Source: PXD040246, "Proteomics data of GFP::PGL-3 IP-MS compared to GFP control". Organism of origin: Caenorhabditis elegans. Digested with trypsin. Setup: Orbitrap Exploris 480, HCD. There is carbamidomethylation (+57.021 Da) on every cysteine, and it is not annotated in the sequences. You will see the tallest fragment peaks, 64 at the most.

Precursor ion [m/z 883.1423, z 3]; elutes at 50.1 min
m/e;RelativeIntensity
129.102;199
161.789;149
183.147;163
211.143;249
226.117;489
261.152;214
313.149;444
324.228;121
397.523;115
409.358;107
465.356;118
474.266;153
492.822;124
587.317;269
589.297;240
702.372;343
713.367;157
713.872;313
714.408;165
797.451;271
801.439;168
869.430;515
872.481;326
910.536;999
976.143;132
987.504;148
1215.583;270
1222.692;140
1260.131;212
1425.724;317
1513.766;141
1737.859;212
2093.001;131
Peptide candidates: {"FDKPVPLIPQSPLNNDAVIDNVNK": "very high"}
Modifications: none | Formula: C119H191N31O37 | Monoisotopic mass: 2646.4017 Da | Mass error: +1.3 ppm | Cleavages seen: 12 of 23 | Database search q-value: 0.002 | Protein match: Guanyl-specific ribonuclease pgl-1 (pgl-1, Q9TZQ3) | Observed mass: 2646.405 Da | Termini: one end was not made by the enzyme
Peak assignments: 129.102 = y1-H2O+ | 183.147 = internal PL-CO | 211.143 = internal PL | 226.117 = internal PQ | 261.152 = y2+ | 313.149 = internal PQS | 324.228 = internal PLI | 474.266 = y4+ | 587.317 = b5+ | 589.297 = y5+ | 702.372 = y6+ | 713.367 = y13++ | 797.451 = b7+ | 801.439 = y7+ | 869.430 = y16++ | 872.481 = y8+ | 910.536 = b8+ | 987.504 = y9+ | 1215.583 = y11+ | 1222.692 = b11+ | 1425.724 = y13+ | 1737.859 = y16+